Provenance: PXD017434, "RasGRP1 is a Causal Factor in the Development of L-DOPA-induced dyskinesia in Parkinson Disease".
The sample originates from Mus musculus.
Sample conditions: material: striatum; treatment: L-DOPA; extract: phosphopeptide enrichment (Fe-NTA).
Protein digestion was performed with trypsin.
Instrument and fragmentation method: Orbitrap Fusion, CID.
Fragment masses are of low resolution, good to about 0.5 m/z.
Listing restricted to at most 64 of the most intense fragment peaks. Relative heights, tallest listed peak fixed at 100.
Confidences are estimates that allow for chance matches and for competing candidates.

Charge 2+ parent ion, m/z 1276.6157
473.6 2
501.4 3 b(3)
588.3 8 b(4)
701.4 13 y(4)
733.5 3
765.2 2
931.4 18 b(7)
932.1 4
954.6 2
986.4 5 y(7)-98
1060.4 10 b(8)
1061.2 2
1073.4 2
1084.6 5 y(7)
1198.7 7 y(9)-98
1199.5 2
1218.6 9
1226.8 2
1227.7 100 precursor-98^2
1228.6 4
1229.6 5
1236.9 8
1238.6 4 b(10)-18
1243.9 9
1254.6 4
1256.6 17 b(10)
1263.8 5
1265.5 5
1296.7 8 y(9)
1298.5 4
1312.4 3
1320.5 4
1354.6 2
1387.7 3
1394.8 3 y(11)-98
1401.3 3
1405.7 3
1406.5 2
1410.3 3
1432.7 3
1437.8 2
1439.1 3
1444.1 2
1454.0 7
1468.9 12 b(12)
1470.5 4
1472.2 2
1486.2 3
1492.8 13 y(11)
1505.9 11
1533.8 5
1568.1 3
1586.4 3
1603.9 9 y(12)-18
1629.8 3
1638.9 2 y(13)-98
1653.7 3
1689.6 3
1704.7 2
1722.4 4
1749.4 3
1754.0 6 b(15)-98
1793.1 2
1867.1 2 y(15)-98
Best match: (+229.16)-ASLSPMDEPVPDSES(+79.97)PVEK(+229.16)
Certainty: 95%
Could also be: (+229.16)-ASLSPMDEPVPDS(+79.97)ESPVEK(+229.16) (prob. 5%)
PTMs: a TMT 6/10/11-plex tag on the N-terminus, phosphorylation on S15 and a TMT 6/10/11-plex tag on K19 | Monoisotopic mass: 2551.2170 Da | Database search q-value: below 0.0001 | Source protein: Microtubule-associated protein 1B (Map1b, P14873) | Measured neutral mass: 2551.217 Da